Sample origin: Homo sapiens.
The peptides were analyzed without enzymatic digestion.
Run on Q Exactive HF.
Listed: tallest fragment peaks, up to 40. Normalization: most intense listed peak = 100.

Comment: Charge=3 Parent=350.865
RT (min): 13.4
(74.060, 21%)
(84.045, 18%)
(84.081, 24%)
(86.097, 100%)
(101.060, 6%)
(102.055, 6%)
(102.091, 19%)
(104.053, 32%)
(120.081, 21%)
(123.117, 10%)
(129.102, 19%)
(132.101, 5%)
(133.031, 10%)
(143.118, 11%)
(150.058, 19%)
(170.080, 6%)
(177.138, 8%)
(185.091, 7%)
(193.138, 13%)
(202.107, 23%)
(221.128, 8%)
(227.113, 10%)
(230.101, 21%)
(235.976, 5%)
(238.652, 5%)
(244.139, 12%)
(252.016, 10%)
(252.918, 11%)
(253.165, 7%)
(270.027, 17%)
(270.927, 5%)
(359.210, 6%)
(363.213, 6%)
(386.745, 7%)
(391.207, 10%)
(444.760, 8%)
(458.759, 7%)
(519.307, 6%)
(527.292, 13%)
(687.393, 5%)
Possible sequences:
1. IRMTKGITM, 90%
Modified residues: none | Chemical formula: C44H83N13O12S2 | Calculated monoisotopic mass: 1049.5726 Da | Bond coverage: 3 of 8 | Measured neutral mass: 1049.573 Da
Fragment ions: immonium T = 74.060, immonium K-NH3 = 84.081, immonium L/I = 86.097, immonium M = 104.053, y1+ = 150.058, b2-NH3+ = 253.165, y7++ = 391.207, b6+ = 687.393